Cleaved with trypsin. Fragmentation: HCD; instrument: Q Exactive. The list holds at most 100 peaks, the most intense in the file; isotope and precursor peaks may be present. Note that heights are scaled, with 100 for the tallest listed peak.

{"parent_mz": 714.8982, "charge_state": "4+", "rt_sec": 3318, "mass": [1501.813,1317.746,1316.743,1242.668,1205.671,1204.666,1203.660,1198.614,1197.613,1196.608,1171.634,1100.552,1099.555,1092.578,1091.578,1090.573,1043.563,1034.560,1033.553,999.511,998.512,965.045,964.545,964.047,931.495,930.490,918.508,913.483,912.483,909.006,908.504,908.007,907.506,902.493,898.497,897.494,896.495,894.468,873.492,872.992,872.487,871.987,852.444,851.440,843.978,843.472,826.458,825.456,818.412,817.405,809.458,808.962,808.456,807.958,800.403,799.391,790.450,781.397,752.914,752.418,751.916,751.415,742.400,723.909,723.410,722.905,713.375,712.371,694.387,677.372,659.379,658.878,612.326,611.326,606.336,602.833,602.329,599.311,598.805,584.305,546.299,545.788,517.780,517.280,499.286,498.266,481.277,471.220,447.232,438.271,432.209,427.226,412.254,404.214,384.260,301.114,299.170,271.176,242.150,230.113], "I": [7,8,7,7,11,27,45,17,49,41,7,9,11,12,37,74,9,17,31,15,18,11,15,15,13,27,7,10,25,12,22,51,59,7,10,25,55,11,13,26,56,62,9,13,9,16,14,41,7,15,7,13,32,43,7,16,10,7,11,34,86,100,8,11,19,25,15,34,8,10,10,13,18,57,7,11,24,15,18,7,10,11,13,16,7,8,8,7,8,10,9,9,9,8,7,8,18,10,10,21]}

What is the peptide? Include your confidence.
SSSGLGLGTGLIAGALGGAILGHALTPTHTR (confidence 0.99)

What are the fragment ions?
internal IAG = 242.15, internal GALG = 299.17, b4-H2O = 301.11, a5 = 404.21, b5 = 432.21, b6-H2O = 471.22, y9^2 = 517.28, y9^2 isotope = 517.78, y10^2 = 545.79, b7-H2O = 584.31, y11^2 = 602.33, y11^2 isotope = 602.83, y5 = 611.33, y5 isotope = 612.33, y12^2 = 658.88, y12^2 isotope = 659.38, y13^2 = 694.39, y6 = 712.37, y6 isotope = 713.38, y14^2 = 722.91, y14^2 isotope = 723.41, y14^2 2nd isotope = 723.91, y15^2 = 751.42, y15^2 isotope = 751.92, y15^2 2nd isotope = 752.42, y15^2 3rd isotope = 752.91, b10-H2O = 799.39, y16^2 = 807.96, y16^2 isotope = 808.46, y16^2 2nd isotope = 808.96, y16^2 3rd isotope = 809.46, b10 = 817.41, b10 isotope = 818.41, y7 = 825.46, y7 isotope = 826.46, y17^2 = 843.47, y17^2 isotope = 843.98, y18^2 = 871.99, y18^2 isotope = 872.49, y18^2 2nd isotope = 872.99, y18^2 3rd isotope = 873.49, y8 = 896.50, y8 isotope = 897.49, y8 2nd isotope = 898.50, a11 = 902.49, y19^2 = 907.51, y19^2 isotope = 908.01, y19^2 2nd isotope = 908.50, y19^2 3rd isotope = 909.01, b11-H2O = 912.48, b11-H2O isotope = 913.48, b11 = 930.49, b11 isotope = 931.50, y20^2 = 964.05, y20^2 isotope = 964.55, y20^2 2nd isotope = 965.05, y9 = 1033.55, y9 isotope = 1034.56, b12 = 1043.56, y10 = 1090.57, y10 isotope = 1091.58, y10 2nd isotope = 1092.58, b14 = 1171.63, y11 = 1203.66, y11 isotope = 1204.67, y11 2nd isotope = 1205.67, b15 = 1242.67, y12 = 1316.74, y12 isotope = 1317.75, y15 = 1501.81
Probably co-isolated: TQPTFGFTVNWK/2 at m/z 713.36, with b2 = 230.11, y3 = 447.23, y4 = 546.30, y7 = 851.44, y8 = 998.51, y9 = 1099.56, y10 = 1196.61